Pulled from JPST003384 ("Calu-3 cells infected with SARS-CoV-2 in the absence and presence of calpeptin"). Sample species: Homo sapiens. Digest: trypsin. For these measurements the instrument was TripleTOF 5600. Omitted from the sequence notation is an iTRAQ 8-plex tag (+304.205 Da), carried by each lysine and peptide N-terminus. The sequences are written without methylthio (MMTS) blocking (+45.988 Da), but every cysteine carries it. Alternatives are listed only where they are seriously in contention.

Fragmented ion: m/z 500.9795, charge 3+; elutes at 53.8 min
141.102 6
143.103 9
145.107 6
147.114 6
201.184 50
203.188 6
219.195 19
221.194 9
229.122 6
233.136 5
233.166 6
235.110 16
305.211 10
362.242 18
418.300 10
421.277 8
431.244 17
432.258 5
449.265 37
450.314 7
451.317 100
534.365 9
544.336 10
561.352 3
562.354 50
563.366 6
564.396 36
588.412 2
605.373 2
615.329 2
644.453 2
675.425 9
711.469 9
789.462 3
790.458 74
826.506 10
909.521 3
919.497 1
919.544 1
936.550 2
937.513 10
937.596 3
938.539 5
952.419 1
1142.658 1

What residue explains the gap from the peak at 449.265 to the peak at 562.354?
For a gap of 113.089, the match is leucine or isoleucine (L/I), with residue mass 113.084.

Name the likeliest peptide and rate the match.
GSLLDFLK - near certain, 99%

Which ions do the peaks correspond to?
305.211 is whole tag, 421.277 is a2, 449.265 is b2, 451.317 is y1, 534.365 is a3, 544.336 is b3-18, 561.352 is y7-18(2+), 562.354 is b3, 564.396 is y2, 675.425 is b4, 711.469 is y3, 790.458 is b5, 826.506 is y4, 937.513 is b6

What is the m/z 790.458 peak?
The annotation at m/z 790.458 is b5, which stands for the first 5 residues (GSLLD), charge 1+.

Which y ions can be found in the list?
y1, y2, y3 and y4.